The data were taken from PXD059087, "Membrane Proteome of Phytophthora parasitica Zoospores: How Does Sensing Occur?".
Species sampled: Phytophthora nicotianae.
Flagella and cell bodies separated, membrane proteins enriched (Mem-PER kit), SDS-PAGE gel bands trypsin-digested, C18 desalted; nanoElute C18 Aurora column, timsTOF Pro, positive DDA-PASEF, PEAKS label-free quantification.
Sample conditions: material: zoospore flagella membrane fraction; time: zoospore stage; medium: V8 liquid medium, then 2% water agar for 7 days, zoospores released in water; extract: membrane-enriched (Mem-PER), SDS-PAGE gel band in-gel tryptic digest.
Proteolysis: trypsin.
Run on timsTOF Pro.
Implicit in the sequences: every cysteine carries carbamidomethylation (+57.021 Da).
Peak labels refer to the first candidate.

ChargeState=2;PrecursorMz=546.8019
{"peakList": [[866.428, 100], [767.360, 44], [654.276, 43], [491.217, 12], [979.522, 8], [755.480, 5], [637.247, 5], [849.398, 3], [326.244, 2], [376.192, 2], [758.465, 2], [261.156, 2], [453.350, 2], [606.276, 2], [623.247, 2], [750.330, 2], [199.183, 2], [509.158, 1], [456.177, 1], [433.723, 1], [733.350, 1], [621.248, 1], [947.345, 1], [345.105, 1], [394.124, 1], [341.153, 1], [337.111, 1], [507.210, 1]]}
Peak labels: 199.183 -> a2, 261.156 -> y2, 326.244 -> b3, 345.105 -> int DDN, 394.124 -> int YDD, 433.723 -> y7^2, 491.217 -> y4, 507.210 -> int LYDD, 637.247 -> y5-17, 654.276 -> y5, 750.330 -> y6-17, 767.360 -> y6, 849.398 -> y7-17, 866.428 -> y7, 979.522 -> y8
Sequences that fit:
1) LIVLYDDNK [99%]
Error: +2.7 ppm | Precursor neutral mass: 1091.589 Da | Order taken from the database: N8-K9